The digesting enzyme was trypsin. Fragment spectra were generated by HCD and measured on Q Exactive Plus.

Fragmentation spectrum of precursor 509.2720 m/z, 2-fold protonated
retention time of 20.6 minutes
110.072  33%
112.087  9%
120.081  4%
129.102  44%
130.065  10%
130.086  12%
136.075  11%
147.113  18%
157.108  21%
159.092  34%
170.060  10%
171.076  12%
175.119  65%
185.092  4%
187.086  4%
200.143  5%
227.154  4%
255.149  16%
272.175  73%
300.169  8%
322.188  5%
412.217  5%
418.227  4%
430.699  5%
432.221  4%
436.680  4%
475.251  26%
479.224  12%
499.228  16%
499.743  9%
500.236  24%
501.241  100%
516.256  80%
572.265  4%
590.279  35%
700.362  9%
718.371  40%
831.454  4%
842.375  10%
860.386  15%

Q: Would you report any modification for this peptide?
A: No, there is none to report.

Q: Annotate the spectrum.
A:
y1 +K 147.113
y4 +PSS 418.227
y5 +G 475.251
y6 +D 590.279
y7 +K 718.371
y8 +I 831.454
b2 +WI 300.169
y1-H2O 129.102
y1-NH3 130.086
y6-H2O 572.265
y7-H2O 700.362
a2 272.175
immonium W 159.092

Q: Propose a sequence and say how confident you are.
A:
* WIKDGPSSK | very strong, 99%
Probably mixed in: RPFDPNDR (2+, m/z 508.75): y1 175.119, y4 501.241, b4 516.256, b7 842.375, y7 860.386